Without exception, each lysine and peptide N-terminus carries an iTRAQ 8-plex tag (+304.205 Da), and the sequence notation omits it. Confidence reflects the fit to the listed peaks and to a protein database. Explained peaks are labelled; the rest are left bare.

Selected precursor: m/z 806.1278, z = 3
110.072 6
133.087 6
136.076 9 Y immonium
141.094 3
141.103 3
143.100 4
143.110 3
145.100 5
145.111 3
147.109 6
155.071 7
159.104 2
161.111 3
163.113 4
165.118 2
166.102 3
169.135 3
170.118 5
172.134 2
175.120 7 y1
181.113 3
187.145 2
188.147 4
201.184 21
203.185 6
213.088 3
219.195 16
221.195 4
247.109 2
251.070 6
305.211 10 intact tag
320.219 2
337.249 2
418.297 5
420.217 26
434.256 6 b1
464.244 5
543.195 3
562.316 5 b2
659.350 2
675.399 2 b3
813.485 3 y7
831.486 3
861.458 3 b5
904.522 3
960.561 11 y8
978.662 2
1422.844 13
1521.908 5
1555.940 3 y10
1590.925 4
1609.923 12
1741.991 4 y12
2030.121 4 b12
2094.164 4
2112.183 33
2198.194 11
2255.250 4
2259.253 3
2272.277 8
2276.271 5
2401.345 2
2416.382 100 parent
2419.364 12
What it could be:
- EQLGEYKFQNALLVR (very likely)
Modifications: only the fixed ones; Calculated monoisotopic mass: 2415.3736 Da; Backbone bonds with an ion: 8 of 14; Order not shown by the fragments: G4-E5, Y6-K7, Q9-L12, L13-V14

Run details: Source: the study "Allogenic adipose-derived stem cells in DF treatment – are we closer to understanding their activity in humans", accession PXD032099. This one is from Homo sapiens. Sample details: material: wound scraping; clinical group: neuropathic diabetic foot ulcer. Proteins were subjected to digestion with trypsin. Tandem mass spectra were obtained on Q Exactive. The software merged each recognised isotope cluster into one peak at charge 1.